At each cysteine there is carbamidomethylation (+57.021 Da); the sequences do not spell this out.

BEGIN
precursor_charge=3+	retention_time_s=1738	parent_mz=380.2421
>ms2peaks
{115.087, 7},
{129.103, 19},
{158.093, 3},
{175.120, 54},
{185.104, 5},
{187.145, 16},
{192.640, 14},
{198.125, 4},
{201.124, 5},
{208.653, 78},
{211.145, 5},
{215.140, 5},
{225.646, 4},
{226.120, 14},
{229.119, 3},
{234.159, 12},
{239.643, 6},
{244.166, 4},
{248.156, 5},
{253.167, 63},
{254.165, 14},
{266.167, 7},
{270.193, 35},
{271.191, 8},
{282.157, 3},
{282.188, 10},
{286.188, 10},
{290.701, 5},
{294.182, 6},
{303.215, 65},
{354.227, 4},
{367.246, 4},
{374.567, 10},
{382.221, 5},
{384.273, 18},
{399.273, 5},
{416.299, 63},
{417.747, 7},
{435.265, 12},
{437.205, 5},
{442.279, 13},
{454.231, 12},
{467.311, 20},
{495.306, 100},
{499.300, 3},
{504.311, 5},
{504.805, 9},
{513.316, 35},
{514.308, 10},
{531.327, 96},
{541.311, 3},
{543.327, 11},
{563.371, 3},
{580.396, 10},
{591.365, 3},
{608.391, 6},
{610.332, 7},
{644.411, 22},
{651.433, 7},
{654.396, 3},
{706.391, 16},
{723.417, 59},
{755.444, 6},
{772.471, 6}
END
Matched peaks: y1 +R = 175.120 | y2 +K = 303.215 | y3 +L = 416.299 | y3^2 = 208.653 | y4 +D = 531.327 | y4^2 = 266.167 | y5 +I = 644.411 | y6 +Q = 772.471 | y7^2 +P = 435.265 | y8^2 +R = 513.316 | b2 +IR = 270.193 | b3 +P = 367.246 | b4 +Q = 495.306 | b4^2 = 248.156 | b5 +I = 608.391 | b6 +D = 723.417 | y1-NH3 = 158.093 | y2-NH3 = 286.188 | y3-NH3 = 399.273 | y6-NH3 = 755.444 | y8-H2O^2 = 504.311 | y8-NH3^2 = 504.805 | b2-NH3 = 253.167 | b4-NH3^2 = 239.643 | b5-NH3 = 591.365 | b6-NH3 = 706.391 | a4 = 467.311 | a5 = 580.396 | prec-NH3^3 = 374.567 | internal PQ-CO = 198.125 | internal ID-CO = 201.124 | internal PQ = 226.120 | internal ID = 229.119 | internal RP = 254.165 | internal RPQ = 382.221 | internal PQID = 454.231
Best match: IRPQIDLKR
Match confidence: 99%
PTMs: none
Monoisotopic mass: 1137.6982 Da
Error: +5.5 ppm
Intensity explained: 80%
Cleavages seen: 8 of 8
From protein: DNA-dependent protein kinase catalytic subunit (PRKDC, P78527)
Protein positions: 256-264
Protein's organism: Homo sapiens

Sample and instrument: The sample was sourced from Homo sapiens. The data were collected using HCD fragmentation.